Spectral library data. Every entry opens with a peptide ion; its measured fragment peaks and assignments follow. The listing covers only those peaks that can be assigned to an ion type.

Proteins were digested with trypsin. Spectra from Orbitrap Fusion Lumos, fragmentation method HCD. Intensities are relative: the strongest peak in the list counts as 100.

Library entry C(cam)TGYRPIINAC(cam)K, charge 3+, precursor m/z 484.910
129.10 17 y1-H2O
130.09 6 y1-NH3
133.04 28 a1
136.08 4 immonium Y
147.11 16 y1
234.09 25 a2
262.09 9 b2
307.14 13 y2
377.19 5 internal-GYR
378.18 10 y3
475.20 4 y4-NH3
478.90 14 prec-H2O³⁺
492.22 19 y4
567.81 9 y9²⁺
596.32 100 y10²⁺
605.31 10 y5
621.25 5 b5-NH3
637.84 5 y11-H2O²⁺
646.84 43 y11²⁺
815.45 8 y7
831.38 5 b7-NH3
848.41 4 b7
1146.58 6 b10
Assignment confidence: firm, 99%

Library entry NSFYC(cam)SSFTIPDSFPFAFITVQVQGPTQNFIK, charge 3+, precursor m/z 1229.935
120.08 8 immonium F
147.11 7 y1
260.20 6 y2
316.16 10 internal-PFA
349.15 10 b3
407.26 8 y3
463.24 7 internal-FPFA
521.31 10 y4
576.32 8 internal-PFAFI
649.37 5 y5
672.25 5 b5
691.32 5 internal-PDSFPF
847.47 29 y7
887.47 5 y8-NH3
904.49 100 y8
975.37 6 b8-H2O
1009.55 5 y18-NH3²⁺
1015.52 34 y9-NH3
1032.55 50 y9
1076.42 28 b9-H2O
1094.43 9 b9
1131.62 40 y10
1189.50 34 b10-H2O
1207.50 19 b10
1241.15 21 y22²⁺
1241.65 36 y11-H2O
1259.67 33 y11
1358.75 17 y12
1442.77 5 y13-NH3
1459.80 32 y13
1572.89 10 y14
1635.71 5 b14-H2O
1653.71 5 b14
1719.93 7 y15
Assignment confidence: firm, 99%

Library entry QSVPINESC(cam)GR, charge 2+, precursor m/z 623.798
183.15 7 internal-PI-CO
188.10 2 a2
198.09 7 b2-H2O
199.07 2 b2-NH3
211.14 3 internal-PI
216.10 12 b2
297.16 22 b3-H2O
315.17 12 b3
325.19 3 internal-PIN
466.72 34 y8²⁺
479.20 4 y4
516.25 4 y9²⁺
608.25 3 y5
614.79 30 prec-H2O²⁺
722.29 16 y6
835.37 6 y7
932.43 100 y8
1031.51 7 y9
1118.54 3 y10
Assignment confidence: firm, 99%

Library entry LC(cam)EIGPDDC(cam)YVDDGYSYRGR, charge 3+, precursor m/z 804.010
133.04 1 immonium C(cam)
175.12 1 y1
232.14 1 y2
246.13 6 a2
262.09 2 internal-C(cam)E-CO
274.12 25 b2
290.08 8 internal-C(cam)E
375.17 2 a3
403.17 35 b3
429.72 3 y7²⁺
460.19 4 internal-C(cam)EIG
487.23 2 y8²⁺
488.26 3 a4
516.25 3 b4
544.75 1 y9²⁺
675.82 2 y11²⁺
755.82 14 y12²⁺
813.34 12 y13²⁺
858.43 14 y7
870.85 4 y14²⁺
910.37 1 y15-H2O²⁺
919.38 35 y15²⁺
938.88 3 y16-H2O²⁺
947.89 100 y16²⁺
956.42 1 y8-NH3
973.45 7 y8
1004.43 40 y17²⁺
1059.95 11 y18-H2O²⁺
1068.95 45 y18²⁺
1148.98 5 y19²⁺
Assignment confidence: firm, 99%

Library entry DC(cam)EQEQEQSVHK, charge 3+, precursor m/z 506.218
147.11 67 y1
276.07 76 b2
284.17 90 y2
470.27 84 y4
548.26 91 y9-NH3²⁺
556.78 52 y9²⁺
612.29 100 y10-H2O²⁺
709.36 52 y6-H2O
727.38 68 y6
Assignment confidence: firm, 99%